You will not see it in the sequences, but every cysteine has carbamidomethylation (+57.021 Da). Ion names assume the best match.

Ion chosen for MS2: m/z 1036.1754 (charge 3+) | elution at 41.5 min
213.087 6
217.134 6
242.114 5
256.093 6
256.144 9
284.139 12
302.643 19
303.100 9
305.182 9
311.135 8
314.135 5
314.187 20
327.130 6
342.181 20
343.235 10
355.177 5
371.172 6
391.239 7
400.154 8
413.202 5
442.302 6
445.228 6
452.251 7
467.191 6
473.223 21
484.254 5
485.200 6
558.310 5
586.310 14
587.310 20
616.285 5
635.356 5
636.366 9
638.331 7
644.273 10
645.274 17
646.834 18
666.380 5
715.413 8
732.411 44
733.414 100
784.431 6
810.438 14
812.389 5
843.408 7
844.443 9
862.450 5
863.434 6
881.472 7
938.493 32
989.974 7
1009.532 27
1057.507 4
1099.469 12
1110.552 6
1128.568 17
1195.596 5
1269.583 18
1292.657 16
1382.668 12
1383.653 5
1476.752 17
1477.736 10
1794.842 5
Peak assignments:
- 305.182: y3 +SAK
- 452.251: y4 +F
- 666.380: y6 +TL
- 810.438: y8 +GS
- 881.472: y9 +A
- 938.493: y10 +G
- 1009.532: y11 +A
- 1195.596: y12 +W
- 1292.657: y13 +P
- 646.834: y13++
- 1476.752: y15 +PS
- 989.974: y21++
- 843.408: b8
- 1128.568: b11 +LTA
- 638.331: y13-NH3++
- 256.093: b3-H2O
- 327.130: b4-H2O
- 413.202: b8-H2O++
- 1110.552: b11-H2O
- 242.114: internal-PGS
- 355.177: internal-PWA
- 371.172: internal-PSW
- 484.254: internal-PSWL
Match: DASAKPSWLTAPGSSSSPSPWAGAGSTLFSAK, 0.90
PTMs: none; Calculated monoisotopic mass: 3105.5043 Da; Explained intensity: 32%; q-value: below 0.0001; Protein match: E3 SUMO protein ligase RanBP2 (EmuJ_000906500, A0A068Y9F1); Position in protein: 1707-1738; Species: Echinococcus multilocularis; Observed mass: 3105.504 Da; Order not fixed by the main ion series: D1-W8, L9-A11, P12-S17, P18-S19, G25-S26, T27-L28, S30-K32

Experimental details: The sample originates from Echinococcus multilocularis. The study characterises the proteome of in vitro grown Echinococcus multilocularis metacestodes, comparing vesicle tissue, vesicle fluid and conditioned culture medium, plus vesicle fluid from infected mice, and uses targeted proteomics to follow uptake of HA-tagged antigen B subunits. Recorded for this sample: material: metacestode vesicle tissue; method: nanoLC C18, Q Exactive, data-dependent label-free. The peptides come from proteins digested with trypsin. Ion dissociation was performed by HCD.